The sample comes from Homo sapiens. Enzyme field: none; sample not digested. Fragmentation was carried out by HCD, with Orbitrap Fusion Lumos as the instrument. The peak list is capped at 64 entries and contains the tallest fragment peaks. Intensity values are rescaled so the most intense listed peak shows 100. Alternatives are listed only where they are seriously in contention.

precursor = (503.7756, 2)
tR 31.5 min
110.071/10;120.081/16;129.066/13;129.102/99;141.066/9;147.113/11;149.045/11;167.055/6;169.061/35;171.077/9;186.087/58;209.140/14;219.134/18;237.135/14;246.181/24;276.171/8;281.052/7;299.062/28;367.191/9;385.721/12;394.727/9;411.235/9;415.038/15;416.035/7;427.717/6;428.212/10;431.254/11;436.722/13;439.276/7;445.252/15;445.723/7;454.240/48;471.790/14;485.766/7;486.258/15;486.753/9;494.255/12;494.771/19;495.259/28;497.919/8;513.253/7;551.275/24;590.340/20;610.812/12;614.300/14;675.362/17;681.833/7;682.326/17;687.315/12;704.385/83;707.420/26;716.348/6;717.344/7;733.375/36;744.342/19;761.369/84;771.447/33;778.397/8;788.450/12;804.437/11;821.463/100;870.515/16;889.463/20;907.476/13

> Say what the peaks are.
* 246.181 = y2 +KV
* 707.420 = y6
* 821.463 = y7 +N
* 411.235 = y7²⁺
* 186.087 = b2 +GQ
* 513.253 = b5 +NGR
* 614.300 = b6 +T
* 761.369 = b7 +F
* 889.463 = b8 +K
* 804.437 = y7-NH3
* 169.061 = b2-NH3
* 744.342 = b7-NH3
* 436.722 = b8-NH3²⁺
* 733.375 = a7
* 494.771 = precursor-H2O²⁺
* 495.259 = precursor-NH3²⁺
* 120.081 = imm F

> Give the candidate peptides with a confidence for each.
GQNGRTFKV
Confidence: 0.99

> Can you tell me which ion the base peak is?
The annotation at m/z 821.463 is y7, which stands for the last 7 residues (NGRTFKV), charge 1+.

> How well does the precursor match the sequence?
Calculation gives m/z 503.7751, hence an error of +1.1 ppm.